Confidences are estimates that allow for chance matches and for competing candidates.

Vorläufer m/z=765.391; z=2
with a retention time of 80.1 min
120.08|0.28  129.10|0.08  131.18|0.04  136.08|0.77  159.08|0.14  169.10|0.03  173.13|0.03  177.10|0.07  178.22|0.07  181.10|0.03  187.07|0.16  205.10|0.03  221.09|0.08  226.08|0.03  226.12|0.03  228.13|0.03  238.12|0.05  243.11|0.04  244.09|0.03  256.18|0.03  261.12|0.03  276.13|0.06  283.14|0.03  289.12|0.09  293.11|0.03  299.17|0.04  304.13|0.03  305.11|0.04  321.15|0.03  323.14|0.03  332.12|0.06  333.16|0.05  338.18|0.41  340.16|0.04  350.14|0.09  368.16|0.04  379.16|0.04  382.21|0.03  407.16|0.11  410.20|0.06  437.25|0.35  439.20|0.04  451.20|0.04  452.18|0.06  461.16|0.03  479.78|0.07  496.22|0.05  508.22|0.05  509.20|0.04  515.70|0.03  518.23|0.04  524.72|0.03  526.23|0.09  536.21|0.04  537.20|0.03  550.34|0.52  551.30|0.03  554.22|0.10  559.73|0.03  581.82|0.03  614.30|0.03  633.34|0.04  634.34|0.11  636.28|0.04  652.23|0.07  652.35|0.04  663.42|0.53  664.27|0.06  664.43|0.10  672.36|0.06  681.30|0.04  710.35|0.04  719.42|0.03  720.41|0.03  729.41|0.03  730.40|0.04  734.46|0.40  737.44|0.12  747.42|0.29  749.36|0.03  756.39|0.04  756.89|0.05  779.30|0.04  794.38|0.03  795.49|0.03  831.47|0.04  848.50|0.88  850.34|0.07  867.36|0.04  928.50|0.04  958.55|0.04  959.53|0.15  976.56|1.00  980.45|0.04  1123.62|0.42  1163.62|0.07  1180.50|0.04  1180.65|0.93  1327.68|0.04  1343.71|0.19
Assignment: GEYGFQNALIVRY (secure, 99%)
Molecular formula: C71H104N18O20
Share of listed intensity explained: 76%
Precursor neutral mass: 1528.767 Da
Assignments:
- y2, 338.18
- y3, 437.25
- y4, 550.34
- y5, 663.42
- y6, 734.46
- y7, 848.50
- y8, 976.56
- y9, 1123.62
- y10, 1180.65
- y11, 1343.71
- y11++, 672.36
- b2, 187.07
- b3, 350.14
- b4, 407.16
- b5, 554.22
- b8, 867.36
- b9, 980.45
- y2-NH3, 321.15
- y7-NH3, 831.47
- y8-NH3, 959.53
- y10-NH3, 1163.62
- b3-H2O, 332.12
- b5-H2O, 536.21
- b6-H2O, 664.27
- b7-NH3, 779.30
- b8-NH3, 850.34
- a2, 159.08
- a4, 379.16
- a5, 526.23
- prec-H2O++, 756.39
- int. GF-CO, 177.10
- int. GF, 205.10
- int. YG, 221.09
- int. QN, 243.11
- int. VR, 256.18
- int. FQ, 276.13
- int. EY, 293.11
- int. NAL, 299.17
- int. GFQ, 333.16
- int. YGF, 368.16
- int. YGFQ, 496.22
- Imm-F, 120.08
- Imm-Y, 136.08
- prec-H2O++ isotope, 756.89

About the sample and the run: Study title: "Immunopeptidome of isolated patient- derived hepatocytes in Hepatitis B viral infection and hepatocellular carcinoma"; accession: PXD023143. This sample is of Homo sapiens origin. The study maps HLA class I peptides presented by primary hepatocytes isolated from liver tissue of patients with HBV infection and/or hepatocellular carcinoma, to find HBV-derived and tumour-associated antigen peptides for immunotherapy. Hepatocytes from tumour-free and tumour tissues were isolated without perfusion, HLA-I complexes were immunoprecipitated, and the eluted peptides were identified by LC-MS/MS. Sample conditions: extract: HLA-I bound peptides (immunoprecipitation). These peptides were analyzed without prior protease digestion. Data were collected with HCD fragmentation on Orbitrap Fusion Lumos.